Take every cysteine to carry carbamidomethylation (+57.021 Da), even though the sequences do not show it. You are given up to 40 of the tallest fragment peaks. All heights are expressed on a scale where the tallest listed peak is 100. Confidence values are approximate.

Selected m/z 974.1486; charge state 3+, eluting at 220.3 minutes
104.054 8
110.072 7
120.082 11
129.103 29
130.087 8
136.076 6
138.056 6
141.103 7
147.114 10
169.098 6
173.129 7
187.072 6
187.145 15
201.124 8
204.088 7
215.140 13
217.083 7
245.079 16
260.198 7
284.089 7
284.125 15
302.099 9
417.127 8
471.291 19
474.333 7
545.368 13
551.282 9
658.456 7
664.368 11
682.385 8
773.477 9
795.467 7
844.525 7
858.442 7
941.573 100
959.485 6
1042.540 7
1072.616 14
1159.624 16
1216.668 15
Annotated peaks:
104.054: M immonium
129.103: y1-H2O
130.087: y1-NH3
141.103: int. PA-CO
147.114: y1
169.098: int. PA
173.129: int. TV-CO
187.072: int. EG
187.145: y3(2+)
201.124: int. TV
215.140: int. TL
217.083: int. DE-CO
245.079: int. DE
260.198: y2
284.089: int. DEG-H2O
284.125: int. PAD
302.099: int. DEG
417.127: int. DEGD
471.291: y9(2+)
474.333: y4
545.368: y5
658.456: y6
773.477: y7
844.525: y8
858.442: b7
941.573: y9
959.485: b8
1042.540: b9-H2O
1072.616: y10
1159.624: b10
1216.668: y12
Shortlist:
  LKLEQDMTTVDEGDEGSMPADIATLLK (99%)
Matched intensity: 85% | Source protein: SWI/SNF-related matrix-associated actin-dependent regulator of chromatin subfamily A containing DEAD/H box 1 (SMARCAD1, Q9H4L7) | Protein's organism: Homo sapiens | Measured neutral mass: 2919.424 Da | Stretches of unproven order: L1-M7, T9-V10, D11-E15, G16-S17

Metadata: The material is from Homo sapiens. Sample conditions: material: cell line; strain: IOSE397. The sample was digested using trypsin. For these spectra the fragmentation method was HCD.